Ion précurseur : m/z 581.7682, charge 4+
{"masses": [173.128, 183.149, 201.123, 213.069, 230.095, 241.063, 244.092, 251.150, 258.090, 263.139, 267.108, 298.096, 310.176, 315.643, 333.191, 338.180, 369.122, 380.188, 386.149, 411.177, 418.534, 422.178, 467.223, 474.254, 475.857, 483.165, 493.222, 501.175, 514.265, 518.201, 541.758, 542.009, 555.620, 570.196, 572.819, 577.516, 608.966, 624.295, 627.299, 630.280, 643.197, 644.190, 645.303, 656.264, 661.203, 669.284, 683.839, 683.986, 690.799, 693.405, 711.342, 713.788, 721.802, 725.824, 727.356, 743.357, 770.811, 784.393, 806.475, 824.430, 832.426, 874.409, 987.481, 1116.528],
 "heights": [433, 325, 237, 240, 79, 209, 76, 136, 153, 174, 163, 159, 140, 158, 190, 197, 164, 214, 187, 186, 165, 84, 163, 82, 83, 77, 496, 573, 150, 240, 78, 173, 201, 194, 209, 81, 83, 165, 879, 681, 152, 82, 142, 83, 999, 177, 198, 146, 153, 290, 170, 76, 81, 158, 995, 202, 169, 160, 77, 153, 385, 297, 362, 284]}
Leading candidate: C[Carbamidomethyl]PQDC[Carbamidomethyl]PISLHELMIHC[Carbamidomethyl]WK
Assignment confidence: 0.99
PTMs: carbamidomethylation on C1, carbamidomethylation on C5 and carbamidomethylation on C16
Calculated monoisotopic mass: 2323.0370 Da
Precursor error: +2.9 ppm
Intensity explained: 68%
Bonds covered: 15 of 17
From protein: Tyrosine-protein kinase Fyn (FYN, P06241)
Species: Homo sapiens
Neutral mass: 2323.044 Da
Order not fixed by the main ion series: P6-I7, W17-K18
Fragment matches:
173.13,int IS-CO
201.12,int IS
230.10,a2
244.09,int QD
251.15,int LH
258.09,b2
267.11,int HE
298.10,int HC[Carbamidomethyl]
315.64,y4 2+
333.19,y2
338.18,int SLH
369.12,b3-NH3
386.15,b3
411.18,int IHC[Carbamidomethyl]
418.53,y9 3+
467.22,int SLHE
483.17,b4-H2O
493.22,y3
501.18,b4
541.76,y17 4+
542.01,y17 4+ iso1
627.30,y9 2+
630.28,y4
643.20,b5-H2O
661.20,b5
669.28,b11 2+
683.84,y10 2+
725.82,b12 2+
727.36,y11 2+
743.36,y5
832.43,y13 2+
874.41,y6
987.48,y7
1116.53,y8

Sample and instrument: This one is from Homo sapiens. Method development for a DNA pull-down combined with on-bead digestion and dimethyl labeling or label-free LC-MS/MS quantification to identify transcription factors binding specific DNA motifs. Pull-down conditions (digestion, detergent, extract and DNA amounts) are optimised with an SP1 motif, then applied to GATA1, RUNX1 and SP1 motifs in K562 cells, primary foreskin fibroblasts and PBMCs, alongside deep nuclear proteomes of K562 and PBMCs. Sample details: material: peripheral blood mononuclear cell nuclear extract; treatment: none (nuclear proteome); extract: nuclear extract, FASP digest; method: label-free, SAX fractionation; fraction: SAX pH 4. Peptides were fragmented with HCD.